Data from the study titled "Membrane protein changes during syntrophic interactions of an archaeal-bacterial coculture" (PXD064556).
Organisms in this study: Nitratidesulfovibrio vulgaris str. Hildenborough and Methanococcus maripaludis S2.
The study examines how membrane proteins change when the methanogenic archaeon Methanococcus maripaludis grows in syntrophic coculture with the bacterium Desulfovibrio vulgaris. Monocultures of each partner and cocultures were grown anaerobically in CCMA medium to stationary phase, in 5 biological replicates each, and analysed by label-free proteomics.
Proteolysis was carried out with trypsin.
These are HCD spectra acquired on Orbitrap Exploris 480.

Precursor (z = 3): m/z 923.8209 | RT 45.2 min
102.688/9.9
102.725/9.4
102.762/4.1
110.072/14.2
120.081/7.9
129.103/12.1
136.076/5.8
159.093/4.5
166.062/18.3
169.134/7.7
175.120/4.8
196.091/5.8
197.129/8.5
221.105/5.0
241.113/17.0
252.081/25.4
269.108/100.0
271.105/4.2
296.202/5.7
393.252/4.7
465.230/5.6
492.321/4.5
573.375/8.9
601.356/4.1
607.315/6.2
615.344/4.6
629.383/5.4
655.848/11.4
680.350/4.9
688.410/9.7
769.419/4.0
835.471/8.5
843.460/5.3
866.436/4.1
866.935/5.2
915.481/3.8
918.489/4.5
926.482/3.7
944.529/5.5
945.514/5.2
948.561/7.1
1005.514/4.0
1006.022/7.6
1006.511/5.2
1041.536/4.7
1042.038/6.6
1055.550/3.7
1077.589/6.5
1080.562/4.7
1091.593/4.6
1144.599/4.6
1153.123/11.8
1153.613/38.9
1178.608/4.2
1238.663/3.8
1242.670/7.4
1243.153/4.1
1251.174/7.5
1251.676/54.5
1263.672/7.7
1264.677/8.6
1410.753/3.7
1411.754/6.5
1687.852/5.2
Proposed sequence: MHPVPVVHSVEFFWELFDQGKIK, good, 90%
Mods: none; Monoisotopic mass: 2768.4149 Da; Neutral mass: 2768.441 Da; Order taken from the database: M1-H2, P3-V4, P5-V7, H8-F12, Q19-K23
Annotation: imm H = 110.072; imm F = 120.081; y1-H2O = 129.103; imm W = 159.093; PV-CO internal = 169.134; PV internal = 197.129; a2 = 241.113; b2 = 269.108; PVPV internal = 393.252; b4 = 465.230; PVPVV internal = 492.321; y5 = 573.375; PVPVVH internal = 629.383; b12++ = 680.350; y6 = 688.410; y7 = 835.471; y8 = 948.561; y16++ = 1005.514; y16++ 13C = 1006.022; b17++ = 1041.536; b17++ 13C = 1042.038; y9 = 1077.589; y19-NH3++ = 1144.599; y19++ = 1153.123; y21-NH3++ = 1242.670; y21++ = 1251.174; y10 = 1263.672; y10 13C = 1264.677; y11 = 1410.753